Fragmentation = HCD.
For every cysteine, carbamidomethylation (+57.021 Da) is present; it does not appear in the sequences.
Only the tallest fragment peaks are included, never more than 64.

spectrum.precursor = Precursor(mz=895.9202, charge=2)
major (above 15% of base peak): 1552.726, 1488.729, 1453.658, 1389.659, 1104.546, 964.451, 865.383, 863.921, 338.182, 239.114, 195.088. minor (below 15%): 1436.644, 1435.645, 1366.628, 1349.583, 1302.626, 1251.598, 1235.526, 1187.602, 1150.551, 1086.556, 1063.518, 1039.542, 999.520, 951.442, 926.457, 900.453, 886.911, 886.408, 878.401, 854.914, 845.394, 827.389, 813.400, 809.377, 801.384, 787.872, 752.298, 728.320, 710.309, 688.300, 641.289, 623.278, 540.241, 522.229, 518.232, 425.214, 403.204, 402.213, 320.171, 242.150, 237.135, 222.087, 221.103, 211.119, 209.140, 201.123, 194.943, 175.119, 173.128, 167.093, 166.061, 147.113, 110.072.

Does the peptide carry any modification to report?
Yes, it bears oxidation on M12.

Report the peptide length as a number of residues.
Length: 16 residues.

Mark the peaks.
{"175.12": "y1", "403.20": "y3", "518.23": "y4", "752.30": "y6", "865.38": "y7", "964.45": "y8", "1063.52": "y9", "1150.55": "y10", "1251.60": "y11", "1366.63": "y12", "1453.66": "y13", "1552.73": "y14", "845.39": "y15(2+)", "239.11": "b2", "338.18": "b3", "425.21": "b4", "540.24": "b5", "641.29": "b6", "728.32": "b7", "827.39": "b8", "926.46": "b9", "1039.54": "b10", "688.30": "y6-64", "801.38": "y7-64", "900.45": "y8-64", "999.52": "y9-64", "1086.56": "y10-64", "1187.60": "y11-64", "1302.63": "y12-64", "1389.66": "y13-64", "1435.65": "y13-18", "1488.73": "y14-64", "813.40": "y15-64(2+)", "221.10": "b2-18", "320.17": "b3-18", "522.23": "b5-18", "623.28": "b6-18", "710.31": "b7-18", "809.38": "b8-18", "211.12": "a2", "863.92": "parent-64(2+)", "886.91": "parent-18(2+)", "173.13": "internal LS-28", "201.12": "internal LS", "209.14": "internal HV-28", "237.14": "internal HV", "110.07": "imm(H)", "1436.64": "y13-18 isotope"}

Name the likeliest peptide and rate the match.
THVSDTSVVLSM(ox)DNNR
ID confidence: very high, 99%

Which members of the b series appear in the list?
b2, b3, b4, b5, b6, b7, b8, b9 and b10.

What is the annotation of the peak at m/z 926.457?
That's b9 at m/z 926.457, in other words the first 9 residues (THVSDTSVV), charge 1+.

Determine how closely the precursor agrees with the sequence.
Theoretical m/z = 895.9205, thus error = -0.4 ppm.